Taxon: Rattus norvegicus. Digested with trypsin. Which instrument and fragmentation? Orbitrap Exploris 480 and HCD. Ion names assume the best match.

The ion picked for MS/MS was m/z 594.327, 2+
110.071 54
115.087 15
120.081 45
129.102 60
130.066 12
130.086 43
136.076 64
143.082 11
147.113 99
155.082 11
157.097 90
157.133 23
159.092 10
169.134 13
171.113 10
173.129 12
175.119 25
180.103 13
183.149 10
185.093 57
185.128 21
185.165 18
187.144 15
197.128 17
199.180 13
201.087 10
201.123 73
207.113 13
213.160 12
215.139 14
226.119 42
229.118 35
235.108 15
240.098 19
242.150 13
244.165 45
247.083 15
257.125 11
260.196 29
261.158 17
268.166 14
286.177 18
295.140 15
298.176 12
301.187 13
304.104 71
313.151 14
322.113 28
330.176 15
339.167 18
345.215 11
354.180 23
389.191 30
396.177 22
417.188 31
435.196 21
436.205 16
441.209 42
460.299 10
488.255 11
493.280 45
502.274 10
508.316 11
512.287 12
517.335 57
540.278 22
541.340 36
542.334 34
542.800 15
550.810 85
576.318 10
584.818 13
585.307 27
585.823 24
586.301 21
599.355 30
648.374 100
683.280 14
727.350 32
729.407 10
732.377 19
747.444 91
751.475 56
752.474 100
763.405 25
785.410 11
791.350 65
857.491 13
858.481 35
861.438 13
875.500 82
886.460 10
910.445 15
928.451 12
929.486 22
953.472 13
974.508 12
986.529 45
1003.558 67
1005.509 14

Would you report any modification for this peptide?
None.

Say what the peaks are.
y(1) +K at 147.113; y(2) +I at 260.196; y(5) +GSL at 517.335; y(6) +M at 648.374; y(7) +V at 747.444; y(8) +Q at 875.500; y(9) +Q at 1003.558; y(10)++ +P at 550.810; b(2) +SP at 185.093; b(3) +Q at 313.151; b(4) +Q at 441.209; b(5) +V at 540.278; b(9) at 928.451; y(1)-H2O at 129.102; y(1)-NH3 at 130.086; y(8)-H2O at 857.491; y(8)-NH3 at 858.481; y(9)-NH3 at 986.529; y(9)-H2O++ at 493.280; b(3)-H2O at 295.140; b(9)-H2O at 910.445; a(2) at 157.097; internal PQQ at 354.180

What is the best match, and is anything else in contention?
SPQQVMGSLIK (99%)

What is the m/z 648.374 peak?
It is y(6) at m/z 648.374: the last 6 residues (MGSLIK), charge 1+.

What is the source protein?
Cytosolic iron-sulfur assembly component 3 (Ciao3, Q5BK18), residues 214 to 224.

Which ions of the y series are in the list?
y1, y2, y5, y6, y7, y8, y9 and y10.